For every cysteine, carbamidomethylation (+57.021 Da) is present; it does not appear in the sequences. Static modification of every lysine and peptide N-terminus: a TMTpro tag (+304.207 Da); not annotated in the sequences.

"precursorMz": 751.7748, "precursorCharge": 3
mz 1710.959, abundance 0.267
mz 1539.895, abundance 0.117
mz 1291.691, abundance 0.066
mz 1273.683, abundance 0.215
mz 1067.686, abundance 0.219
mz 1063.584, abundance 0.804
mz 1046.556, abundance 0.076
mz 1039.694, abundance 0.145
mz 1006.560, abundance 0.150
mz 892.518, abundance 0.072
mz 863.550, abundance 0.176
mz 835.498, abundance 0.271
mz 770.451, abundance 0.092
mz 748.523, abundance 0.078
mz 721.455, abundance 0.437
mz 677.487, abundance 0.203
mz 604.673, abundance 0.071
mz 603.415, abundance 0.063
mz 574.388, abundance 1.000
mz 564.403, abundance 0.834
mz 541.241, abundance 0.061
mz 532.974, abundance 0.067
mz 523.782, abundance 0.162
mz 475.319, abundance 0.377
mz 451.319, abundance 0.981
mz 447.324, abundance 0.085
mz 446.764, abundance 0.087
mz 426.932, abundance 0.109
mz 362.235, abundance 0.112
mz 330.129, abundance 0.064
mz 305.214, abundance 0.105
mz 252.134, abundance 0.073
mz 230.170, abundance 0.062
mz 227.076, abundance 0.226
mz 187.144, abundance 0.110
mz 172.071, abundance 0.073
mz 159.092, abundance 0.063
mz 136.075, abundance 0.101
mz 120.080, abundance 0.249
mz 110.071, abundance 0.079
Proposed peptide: GIVFNGNGLDVDALIK (99%)
Error: +0.0 ppm | Explained intensity: 75% | Observed mass: 2252.303 Da
Labelled peaks:
y1	451.319
y2	564.403
y3	677.487
y4	748.523
y5	863.550
b1	362.235
b2	475.319
b3	574.388
b4	721.455
b5	835.498
b6	892.518
b7	1006.560
b8	1063.584
b10	1291.691
b8-NH3	1046.556
b10-H2O	1273.683
a2	447.324
internal NG	172.071
internal DVD	330.129
Imm-F	120.080
tag ion	305.214

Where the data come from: Proteins were cut into peptides with trypsin. The instrument was Orbitrap Exploris 480. Fragment peaks have been charge-reduced to 1+ wherever their charge could be determined.